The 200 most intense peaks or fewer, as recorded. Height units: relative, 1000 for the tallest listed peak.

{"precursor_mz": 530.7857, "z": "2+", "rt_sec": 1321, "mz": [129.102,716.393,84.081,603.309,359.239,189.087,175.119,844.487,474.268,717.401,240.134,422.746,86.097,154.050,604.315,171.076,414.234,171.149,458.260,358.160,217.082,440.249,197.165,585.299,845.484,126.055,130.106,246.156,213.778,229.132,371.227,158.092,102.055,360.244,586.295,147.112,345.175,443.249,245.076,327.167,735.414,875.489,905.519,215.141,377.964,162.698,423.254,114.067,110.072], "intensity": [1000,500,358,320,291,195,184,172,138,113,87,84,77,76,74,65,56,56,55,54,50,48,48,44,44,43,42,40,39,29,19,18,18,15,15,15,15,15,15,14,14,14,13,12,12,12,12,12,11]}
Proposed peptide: SEKLEDIAR (confident, 99%)
Modified residues: none; Monoisotopic mass: 1059.5560 Da; Precursor error: +0.8 ppm; Intensity explained: 65%; Protein match: Probable fructose-bisphosphate aldolase class 1 (HYPDE_35828, N0B989); Order not shown by the fragments: S1-E2
Ion assignments: 175.119 = y1, 246.156 = y2, 359.239 = y3, 474.268 = y4, 603.309 = y5, 716.393 = y6, 844.487 = y7, 422.746 = y7++, 217.082 = b2, 345.175 = b3, 458.260 = b4, 158.092 = y1-NH3, 229.132 = y2-NH3, 585.299 = y5-H2O, 414.234 = y7-NH3++, 327.167 = b3-H2O, 440.249 = b4-H2O, 189.087 = a2, 245.076 = internal ED, 358.160 = internal LED, 371.227 = internal EKL, 84.081 = imm. K-NH3, 86.097 = imm. L/I, 102.055 = imm. E, 360.244 = y3 13C, 604.315 = y5 13C, 717.401 = y6 13C, 845.484 = y7 13C

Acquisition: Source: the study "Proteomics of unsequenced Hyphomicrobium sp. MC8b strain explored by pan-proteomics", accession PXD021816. The sample comes from Hyphomicrobium sp. MC8b. Sample details: strain: MC8b; material: cells; medium: mineral minimal medium; time: exponential phase; genome: PRJEB40967. The enzyme used for digestion was trypsin. Mass spectrometer: Q Exactive HF.